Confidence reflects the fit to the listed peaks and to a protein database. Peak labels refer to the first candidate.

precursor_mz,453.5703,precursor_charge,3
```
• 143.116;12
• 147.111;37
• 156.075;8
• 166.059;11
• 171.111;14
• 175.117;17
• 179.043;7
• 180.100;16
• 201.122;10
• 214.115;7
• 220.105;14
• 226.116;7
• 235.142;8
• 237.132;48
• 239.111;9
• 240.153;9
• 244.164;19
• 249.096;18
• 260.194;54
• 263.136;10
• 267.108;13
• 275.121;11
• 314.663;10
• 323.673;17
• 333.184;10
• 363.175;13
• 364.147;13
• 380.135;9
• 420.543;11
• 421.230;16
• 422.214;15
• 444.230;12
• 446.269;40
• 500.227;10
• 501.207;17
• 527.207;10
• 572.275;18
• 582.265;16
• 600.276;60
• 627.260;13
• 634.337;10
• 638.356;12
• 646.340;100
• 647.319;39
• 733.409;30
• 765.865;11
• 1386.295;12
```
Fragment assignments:
147.111	y1 +K
421.230	y3 +HH
646.340	y5 +PQ
323.673	y5++
420.543	y10+++
237.132	b2 +VH
600.276	b5 +TDF
582.265	b5-H2O
363.175	PQH internal
364.147	TDF internal
501.207	HTDF internal
Proposed peptide: VHTDFIPQHHK
Confidence in the match: 99%
Mods: none; Elemental formula: C62H91N19O16; Precursor mass error: -0.0 ppm; Matched intensity: 39%; Protein match: Methylcrotonoyl-CoA carboxylase subunit alpha, mitochondrial (MCCC1, Q96RQ3); Position in protein: 484-494; Taxon: Homo sapiens; Specificity: one end was not made by the enzyme; Order not fixed by the main ion series: T3-F5, P7-Q8

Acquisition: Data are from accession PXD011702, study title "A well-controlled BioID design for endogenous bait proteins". Biological source: Homo sapiens. HCT116 cells, doxorubicin 1 µM and biotin 50 µM for 24 h, RIPA lysis, streptavidin bead enrichment of biotinylated proteins, on-bead trypsin digestion, label-free LC-MS/MS on Q Exactive (HCD). Peptides were generated by digestion with trypsin. These spectra were measured on Q Exactive. Multiply charged fragments may be listed at their singly charged m/z, since the data were charge-deconvoluted.